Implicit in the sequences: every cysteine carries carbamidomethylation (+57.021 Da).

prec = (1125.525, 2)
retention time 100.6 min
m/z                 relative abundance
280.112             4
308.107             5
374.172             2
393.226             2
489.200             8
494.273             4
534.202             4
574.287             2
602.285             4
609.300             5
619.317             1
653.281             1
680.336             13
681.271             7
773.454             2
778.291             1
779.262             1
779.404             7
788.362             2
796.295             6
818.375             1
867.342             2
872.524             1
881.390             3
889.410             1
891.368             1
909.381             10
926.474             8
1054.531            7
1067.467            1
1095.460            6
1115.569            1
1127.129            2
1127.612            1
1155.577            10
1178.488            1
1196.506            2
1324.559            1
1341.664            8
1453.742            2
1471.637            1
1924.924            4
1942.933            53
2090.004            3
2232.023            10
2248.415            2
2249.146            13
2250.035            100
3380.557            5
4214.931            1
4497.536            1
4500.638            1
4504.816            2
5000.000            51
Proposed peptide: CFPEFDIWTQFVADTFAR
Certainty: 0.99
Other candidates: none
Modifications: only the fixed ones; Intensity explained: 74%; Bonds covered: 14 of 17
Fragment assignments:
| m/z | ion |
|---|---|
| 280.112 | a2 |
| 308.107 | b2 |
| 374.172 | internal FPE |
| 393.226 | y3 |
| 489.200 | internal PEFD |
| 494.273 | y4 |
| 534.202 | b4 |
| 602.285 | internal PEFDI |
| 609.300 | y5 |
| 680.336 | y6 |
| 681.271 | b5 |
| 778.291 | b6-18 |
| 779.404 | y7 |
| 788.362 | internal PEFDIW |
| 796.295 | b6 |
| 881.390 | a7 |
| 891.368 | b7-18 |
| 909.381 | b7 |
| 926.474 | y8 |
| 1054.531 | y9 |
| 1067.467 | a8 |
| 1095.460 | b8 |
| 1155.577 | y10 |
| 1178.488 | b9-18 |
| 1196.506 | b9 |
| 1324.559 | b10 |
| 1341.664 | y11 |
| 1471.637 | b11 |
| 1924.924 | y16-18 |
| 1942.933 | y16 |
| 2090.004 | y17 |
| 2250.035 | precursor |

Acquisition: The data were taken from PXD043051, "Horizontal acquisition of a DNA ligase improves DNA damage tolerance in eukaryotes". Species of origin: Adineta vaga. Sample conditions: material: whole animal soluble protein extract. Proteins were proteolysed with trypsin. Instrument of acquisition: timsTOF Pro.